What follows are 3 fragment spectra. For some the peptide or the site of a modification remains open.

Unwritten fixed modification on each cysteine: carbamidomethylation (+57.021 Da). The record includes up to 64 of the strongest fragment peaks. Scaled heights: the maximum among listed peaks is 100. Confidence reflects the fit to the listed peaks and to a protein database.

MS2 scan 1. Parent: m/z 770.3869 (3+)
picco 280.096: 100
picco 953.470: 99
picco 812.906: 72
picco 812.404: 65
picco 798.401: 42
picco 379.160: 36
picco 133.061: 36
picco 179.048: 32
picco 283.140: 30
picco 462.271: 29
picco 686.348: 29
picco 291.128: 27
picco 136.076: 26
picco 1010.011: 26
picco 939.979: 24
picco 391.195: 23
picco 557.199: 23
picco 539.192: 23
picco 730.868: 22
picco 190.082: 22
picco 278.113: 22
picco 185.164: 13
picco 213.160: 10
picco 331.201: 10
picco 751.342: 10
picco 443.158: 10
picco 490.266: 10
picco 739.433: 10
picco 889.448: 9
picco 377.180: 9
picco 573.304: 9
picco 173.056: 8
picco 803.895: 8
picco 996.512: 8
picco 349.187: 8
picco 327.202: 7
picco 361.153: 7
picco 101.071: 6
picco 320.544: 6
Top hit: unidentified

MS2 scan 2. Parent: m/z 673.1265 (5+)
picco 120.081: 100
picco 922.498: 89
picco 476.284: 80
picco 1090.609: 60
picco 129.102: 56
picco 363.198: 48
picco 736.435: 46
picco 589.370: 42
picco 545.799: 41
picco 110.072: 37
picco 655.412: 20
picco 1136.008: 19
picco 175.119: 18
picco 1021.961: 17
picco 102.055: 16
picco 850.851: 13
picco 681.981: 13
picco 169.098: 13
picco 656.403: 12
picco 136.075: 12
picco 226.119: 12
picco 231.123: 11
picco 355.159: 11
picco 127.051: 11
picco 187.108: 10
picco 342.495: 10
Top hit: unassigned

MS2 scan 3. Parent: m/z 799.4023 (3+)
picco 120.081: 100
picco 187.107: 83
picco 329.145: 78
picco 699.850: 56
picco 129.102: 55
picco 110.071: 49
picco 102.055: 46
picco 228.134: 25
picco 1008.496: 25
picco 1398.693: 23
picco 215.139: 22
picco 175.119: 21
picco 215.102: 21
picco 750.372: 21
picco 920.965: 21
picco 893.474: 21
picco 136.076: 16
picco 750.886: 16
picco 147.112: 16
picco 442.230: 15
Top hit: DVNINIIDTPGHVDFTIEVER
Chance of being right: 0.90
Taxon: Homo sapiens; Order not fixed by the main ion series: D1-V2, I6-D8, P10-V13, F15-E20
Fragment annotation:
175.119 y1
893.474 y7
1008.496 y8
1398.693 y12
699.850 y12++
750.372 y13++
920.965 y16++
215.102 b2
329.145 b3
442.230 b4
187.107 a2
215.139 internal-TI
228.134 internal-NI
102.055 Imm-E
110.071 Imm-H
120.081 Imm-F

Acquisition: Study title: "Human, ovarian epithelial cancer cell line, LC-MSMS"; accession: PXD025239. Material from Homo sapiens was analysed. Enzyme used for proteolysis: trypsin. Acquired on Q Exactive with HCD.